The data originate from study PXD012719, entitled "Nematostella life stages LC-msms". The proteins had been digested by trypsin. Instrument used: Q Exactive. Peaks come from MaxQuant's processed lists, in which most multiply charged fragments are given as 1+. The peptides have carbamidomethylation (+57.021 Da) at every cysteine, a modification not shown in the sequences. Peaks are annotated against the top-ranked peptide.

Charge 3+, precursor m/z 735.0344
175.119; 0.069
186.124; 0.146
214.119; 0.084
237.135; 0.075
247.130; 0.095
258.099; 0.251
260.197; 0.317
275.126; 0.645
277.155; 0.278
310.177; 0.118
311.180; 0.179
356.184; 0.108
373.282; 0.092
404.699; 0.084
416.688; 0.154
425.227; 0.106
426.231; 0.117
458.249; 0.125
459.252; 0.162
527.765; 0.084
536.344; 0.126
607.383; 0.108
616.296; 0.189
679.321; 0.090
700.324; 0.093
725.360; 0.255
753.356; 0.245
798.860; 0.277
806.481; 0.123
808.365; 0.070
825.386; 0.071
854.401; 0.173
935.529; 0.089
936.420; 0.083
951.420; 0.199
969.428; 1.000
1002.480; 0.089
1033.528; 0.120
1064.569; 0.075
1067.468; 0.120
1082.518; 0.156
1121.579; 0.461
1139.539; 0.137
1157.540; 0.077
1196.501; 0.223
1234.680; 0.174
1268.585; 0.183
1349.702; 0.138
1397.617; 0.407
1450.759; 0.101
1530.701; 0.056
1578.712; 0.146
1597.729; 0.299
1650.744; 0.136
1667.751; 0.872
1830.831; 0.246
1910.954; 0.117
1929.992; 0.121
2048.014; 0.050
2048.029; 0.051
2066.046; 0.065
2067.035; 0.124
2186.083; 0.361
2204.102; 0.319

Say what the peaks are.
[(260.197, "y2 +LK"), (373.282, "y3 +I"), (536.344, "y4 +Y"), (607.383, "y5 +A"), (806.481, "y7 +AQ"), (935.529, "y8 +E"), (1064.569, "y9 +E"), (1121.579, "y10 +G"), (1234.680, "y11 +L"), (1349.702, "y12 +D"), (1450.759, "y13 +T"), (2066.046, "y18"), (1033.528, "y18(2+)"), (275.126, "b2 +HH"), (616.296, "b5 +VQN"), (753.356, "b6 +H"), (854.401, "b7 +T"), (969.428, "b8 +D"), (1082.518, "b9 +L"), (1139.539, "b10 +G"), (1268.585, "b11 +E"), (1397.617, "b12 +E"), (798.860, "b14(2+) +AQ"), (1667.751, "b15 +A"), (1830.831, "b16 +Y"), (459.252, "y8-18(2+)"), (1910.954, "y17-18"), (2048.014, "y18-18"), (356.184, "b3-18"), (951.420, "b8-18"), (1578.712, "b14-18"), (1650.744, "b15-17"), (825.386, "b15-18(2+)"), (247.130, "a2"), (725.360, "a6"), (237.135, "int(HV)"), (277.155, "int(YI)"), (2067.035, "y18 13C")]

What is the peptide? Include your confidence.
HHVQNHTDLGEEAQAYILK
Estimated confidence: 99%